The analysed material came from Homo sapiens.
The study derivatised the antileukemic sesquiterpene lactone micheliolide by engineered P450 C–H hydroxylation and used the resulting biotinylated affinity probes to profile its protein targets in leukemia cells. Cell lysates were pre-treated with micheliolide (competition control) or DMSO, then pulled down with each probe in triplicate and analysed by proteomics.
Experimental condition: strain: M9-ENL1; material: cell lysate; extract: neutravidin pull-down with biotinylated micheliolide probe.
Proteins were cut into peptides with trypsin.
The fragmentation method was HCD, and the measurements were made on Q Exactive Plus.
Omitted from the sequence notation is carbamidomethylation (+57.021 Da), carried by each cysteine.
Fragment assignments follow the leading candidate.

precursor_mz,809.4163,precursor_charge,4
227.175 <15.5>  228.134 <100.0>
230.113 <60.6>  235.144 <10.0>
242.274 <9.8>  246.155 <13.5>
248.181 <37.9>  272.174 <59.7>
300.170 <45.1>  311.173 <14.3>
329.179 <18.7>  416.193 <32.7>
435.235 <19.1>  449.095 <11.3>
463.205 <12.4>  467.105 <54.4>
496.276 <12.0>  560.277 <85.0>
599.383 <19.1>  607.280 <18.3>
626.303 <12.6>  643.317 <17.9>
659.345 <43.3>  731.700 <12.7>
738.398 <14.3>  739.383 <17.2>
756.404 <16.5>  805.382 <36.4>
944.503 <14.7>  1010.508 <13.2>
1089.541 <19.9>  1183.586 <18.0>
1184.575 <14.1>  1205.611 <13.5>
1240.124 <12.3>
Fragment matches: y4 = 496.28, y7 = 805.38, y11 = 1205.61, y18 2+ = 1010.51, y20 2+ = 1089.54, y22 2+ = 1183.59, y23 2+ = 1240.12, b2 = 228.13, b3 = 329.18, b5 = 643.32, b6 = 756.40, b3-H2O = 311.17, b6-H2O = 738.40, b6-NH3 = 739.38, int TQW = 416.19
Top candidate: INTQWLLTSGTTEANAWK[+14.0157]STLVGHDTFTK
Estimated probability: 20%
Alternative assignments: INTQWLLTSGTTE[+14.0157]ANAWKSTLVGHDTFTK (confidence 20%); anything else (confidence 60%)
Measured neutral mass: 3233.636 Da